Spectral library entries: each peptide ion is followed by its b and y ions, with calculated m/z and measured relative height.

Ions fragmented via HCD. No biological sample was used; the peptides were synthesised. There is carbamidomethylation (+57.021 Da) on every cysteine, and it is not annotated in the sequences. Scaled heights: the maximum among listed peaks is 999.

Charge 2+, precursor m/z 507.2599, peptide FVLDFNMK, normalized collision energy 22
#1 147.113, 20 = y1
#2 247.144, 401 = b2
#3 360.228, 29 = b3
#4 384.191, 34 = y6++
#5 392.196, 5 = y3
#6 433.726, 16 = y7++
#7 475.255, 53 = b4
#8 539.265, 61 = y4
#9 654.292, 150 = y5
#10 767.376, 999 = y6
#11 866.444, 77 = y7

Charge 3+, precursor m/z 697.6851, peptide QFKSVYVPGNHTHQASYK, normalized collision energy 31
#1 147.113, 227 = y1
#2 276.134, 82 = b2
#3 310.176, 132 = y2
#4 397.208, 92 = y3
#5 404.229, 38 = b3
#6 468.245, 47 = y4
#7 486.238, 93 = y8++
#8 596.304, 121 = y5
#9 620.297, 999 = y11++
#10 669.831, 152 = y12++
#11 733.363, 187 = y6
#12 751.363, 189 = y13++
#13 800.897, 92 = y14++
#14 834.410, 308 = y7
#15 844.413, 294 = y15++
#16 908.460, 171 = y16++
#17 971.469, 87 = y8
#18 1239.587, 438 = y11

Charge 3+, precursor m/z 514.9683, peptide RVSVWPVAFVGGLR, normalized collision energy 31
#1 175.119, 77 = y1
#2 251.161, 20 = y5++
#3 256.177, 5 = b2
#4 288.203, 479 = y2
#5 314.682, 162 = b5++
#6 324.695, 18 = y6++
#7 343.209, 10 = b3
#8 345.224, 51 = y3
#9 363.208, 283 = b6++
#10 402.246, 550 = y4
#11 412.742, 95 = b7++
#12 442.277, 309 = b4
#13 448.261, 94 = b8++
#14 458.274, 106 = y9++
#15 501.314, 371 = y5
#16 521.795, 8 = b9++
#17 551.314, 8 = y10++
#18 628.351, 999 = b12++
#19 628.357, 999 = b5
#20 644.364, 299 = y12++
#21 648.383, 427 = y6
#22 719.420, 793 = y7
#23 725.409, 4 = b6
#24 818.488, 136 = y8
#25 824.478, 131 = b7
#26 895.515, 171 = b8
#27 915.541, 118 = y9
#28 1042.583, 63 = b9

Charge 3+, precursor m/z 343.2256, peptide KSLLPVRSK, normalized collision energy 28
#1 147.113, 12 = y1
#2 216.134, 16 = b2
#3 234.145, 11 = y2
#4 293.687, 318 = y5++
#5 329.218, 115 = b3
#6 350.229, 103 = y6++
#7 390.246, 82 = y3
#8 397.766, 3 = b7++
#9 406.771, 9 = y7++
#10 441.282, 7 = b8++
#11 442.302, 52 = b4
#12 450.287, 86 = y8++
#13 489.314, 153 = y4
#14 539.355, 4 = b5
#15 586.367, 999 = y5
#16 699.451, 143 = y6
#17 812.535, 3 = y7

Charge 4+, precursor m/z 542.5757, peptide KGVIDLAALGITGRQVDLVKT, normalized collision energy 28
#1 120.066, 53 = y1
#2 248.160, 251 = y2
#3 257.155, 25 = b5++
#4 347.229, 29 = y3
#5 349.216, 87 = b7++
#6 384.734, 61 = b8++
#7 398.276, 25 = b4
#8 410.579, 21 = y11+++
#9 441.276, 23 = b9++
#10 460.313, 55 = y4
#11 467.280, 46 = y13+++
#12 508.298, 118 = y9++
#13 513.303, 169 = b5
#14 558.822, 380 = y10++
#15 575.340, 30 = y5
#16 576.853, 40 = b12++
#17 615.364, 140 = y11++
#18 626.387, 353 = b6
#19 643.875, 999 = y12++
#20 661.393, 23 = y19+++
#21 683.412, 23 = b20+++
#22 683.414, 23 = b14++
#23 697.424, 374 = b7
#24 700.417, 232 = y13++
#25 735.936, 179 = y14++
#26 768.461, 699 = b8
#27 771.454, 48 = y15++
#28 881.545, 38 = b9
#29 938.567, 117 = b10
#30 1152.699, 45 = b12